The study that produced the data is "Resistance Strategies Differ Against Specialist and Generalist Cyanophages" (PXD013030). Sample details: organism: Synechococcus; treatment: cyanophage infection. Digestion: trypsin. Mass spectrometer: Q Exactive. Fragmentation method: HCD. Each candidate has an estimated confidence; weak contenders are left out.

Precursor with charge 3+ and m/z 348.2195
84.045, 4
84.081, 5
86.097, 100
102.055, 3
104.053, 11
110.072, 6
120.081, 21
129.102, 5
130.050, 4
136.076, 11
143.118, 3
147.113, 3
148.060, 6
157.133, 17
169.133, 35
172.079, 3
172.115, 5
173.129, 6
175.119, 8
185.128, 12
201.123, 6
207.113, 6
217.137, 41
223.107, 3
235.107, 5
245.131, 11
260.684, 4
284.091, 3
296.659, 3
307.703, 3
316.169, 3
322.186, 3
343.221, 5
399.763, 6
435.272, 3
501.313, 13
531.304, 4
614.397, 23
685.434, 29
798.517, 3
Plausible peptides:
* LMLALTRPK, 0.99
Chemical formula: C47H87N13O11S | Calculated mass: 1041.6369 Da | Precursor mass error: -0.2 ppm | Explained intensity: 65% | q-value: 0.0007 | Measured neutral mass: 1041.637 Da
Annotation:
| m/z | ion |
|---|---|
| 84.08 | imm(K-NH3) |
| 86.10 | imm(L/I) |
| 104.05 | imm(M) |
| 129.10 | y1-H2O |
| 147.11 | y1 |
| 157.13 | int(LA-CO) |
| 185.13 | int(LA) |
| 217.14 | a2 |
| 245.13 | b2 |
| 307.70 | y5++ |
| 316.17 | int(MLA) |
| 343.22 | y6++ |
| 399.76 | y7++ |
| 501.31 | y4 |
| 614.40 | y5 |
| 685.43 | y6 |
| 798.52 | y7 |